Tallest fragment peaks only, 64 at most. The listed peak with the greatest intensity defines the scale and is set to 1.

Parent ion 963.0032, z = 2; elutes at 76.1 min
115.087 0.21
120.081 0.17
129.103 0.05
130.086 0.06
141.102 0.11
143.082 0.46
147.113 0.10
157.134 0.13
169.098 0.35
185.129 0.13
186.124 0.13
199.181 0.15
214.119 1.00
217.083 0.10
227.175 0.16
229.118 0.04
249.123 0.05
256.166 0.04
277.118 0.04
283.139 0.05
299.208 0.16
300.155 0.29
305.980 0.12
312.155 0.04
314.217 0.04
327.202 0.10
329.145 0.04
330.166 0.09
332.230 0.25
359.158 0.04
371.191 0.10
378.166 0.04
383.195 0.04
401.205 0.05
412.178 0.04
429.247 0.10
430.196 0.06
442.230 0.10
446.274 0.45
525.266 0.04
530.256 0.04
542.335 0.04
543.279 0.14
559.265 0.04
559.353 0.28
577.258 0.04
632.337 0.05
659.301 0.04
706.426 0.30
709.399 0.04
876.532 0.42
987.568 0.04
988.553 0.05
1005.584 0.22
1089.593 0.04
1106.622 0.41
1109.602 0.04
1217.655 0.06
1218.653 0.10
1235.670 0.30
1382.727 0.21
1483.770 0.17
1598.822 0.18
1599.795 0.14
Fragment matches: a2 (115.09), immonium F (120.08), y1-H2O (129.10), y1-NH3 (130.09), b2 (143.08), y1 (147.11), internal AL-CO (157.13), internal AL (185.13), a3 (186.12), b3 (214.12), internal DT (217.08), internal LD (229.12), internal TF (249.12), internal AAL (256.17), internal FE (277.12), a4 (299.21), internal ALD (300.16), internal LDT-H2O (312.16), y2-H2O (314.22), b4 (327.20), internal LDT (330.17), y2 (332.23), internal AALD (371.19), internal TFE (378.17), internal ALDT (401.21), y3-NH3 (429.25), b5 (442.23), y3 (446.27), b6-H2O (525.27), y4-NH3 (542.34), b6 (543.28), y4 (559.35), y5 (706.43), y7 (876.53), y8-H2O (987.57), y8-NH3 (988.55), y8 (1005.58), y9-NH3 (1089.59), y9 (1106.62), y10-H2O (1217.66), y10-NH3 (1218.65), y10 (1235.67), y11 (1382.73), y12 (1483.77), y13 (1598.82)
Best candidate: AAALDTFETEGLFLNK(+57.02)K (prob. 90%)
PTMs: carbamidomethylation on K16; Monoisotopic mass: 1923.9942 Da; Precursor error: -1.2 ppm; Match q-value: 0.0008; Precursor neutral mass: 1923.992 Da

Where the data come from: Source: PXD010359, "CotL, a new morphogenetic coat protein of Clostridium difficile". Sample source (organism): Clostridioides difficile 630. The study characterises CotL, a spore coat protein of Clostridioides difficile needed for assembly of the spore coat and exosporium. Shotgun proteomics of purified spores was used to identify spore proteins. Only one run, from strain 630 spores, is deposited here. Sample details: strain: 630; material: spores; extract: total spore proteins, urea 8 M. Proteolysis was carried out with trypsin. The fragmentation method was HCD, and the measurements were made on Q Exactive HF.